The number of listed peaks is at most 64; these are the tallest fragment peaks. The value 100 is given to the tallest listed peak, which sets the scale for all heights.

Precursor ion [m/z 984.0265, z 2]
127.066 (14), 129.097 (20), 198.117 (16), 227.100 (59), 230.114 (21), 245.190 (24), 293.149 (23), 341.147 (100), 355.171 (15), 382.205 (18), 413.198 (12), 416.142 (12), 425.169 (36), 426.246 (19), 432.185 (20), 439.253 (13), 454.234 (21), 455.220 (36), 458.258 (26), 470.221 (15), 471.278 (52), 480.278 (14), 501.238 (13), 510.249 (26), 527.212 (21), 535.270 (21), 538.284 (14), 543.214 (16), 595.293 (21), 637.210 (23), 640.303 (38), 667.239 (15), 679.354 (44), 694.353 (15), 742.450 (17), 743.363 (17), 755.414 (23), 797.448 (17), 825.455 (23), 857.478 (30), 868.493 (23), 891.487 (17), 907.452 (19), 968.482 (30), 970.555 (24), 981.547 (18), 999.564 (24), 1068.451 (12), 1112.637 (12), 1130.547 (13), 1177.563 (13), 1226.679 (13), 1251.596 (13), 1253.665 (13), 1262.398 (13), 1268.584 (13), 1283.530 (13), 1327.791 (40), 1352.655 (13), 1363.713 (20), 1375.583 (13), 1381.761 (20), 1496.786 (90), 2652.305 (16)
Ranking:
#1 ADPDQITNIAKTIDPELL (confidence 0.90)
PTMs: none | Molecular formula: C86H143N21O31 | Matched intensity: 31% | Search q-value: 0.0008 | Taxon: Homo sapiens | Neutral mass: 1966.038 Da
Fragment matches: 245.190 -> y2 | 341.147 -> internal-PDQ | 454.234 -> internal-PDQI | 471.278 -> y4 | 527.212 -> b5 | 640.303 -> b6 | 968.482 -> b9 | 981.547 -> y9-18 | 999.564 -> y9 | 1112.637 -> y10 | 1226.679 -> y11 | 1363.713 -> b13-18 | 1496.786 -> b14

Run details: The sample was taken from Homo sapiens. Conditions of this sample: run type: fraction series; strain: IHW09093; material: HLA-homozygous B lymphoblastoid cells; medium: RPMI with 15% fetal bovine serum and sodium pyruvate; extract: HLA-DQ-bound peptides (SPVL3 antibody affinity eluate); fraction: RP-HPLC fraction 26. Sample preparation did not include digestion with a protease. MS/MS acquired on TripleTOF 5600.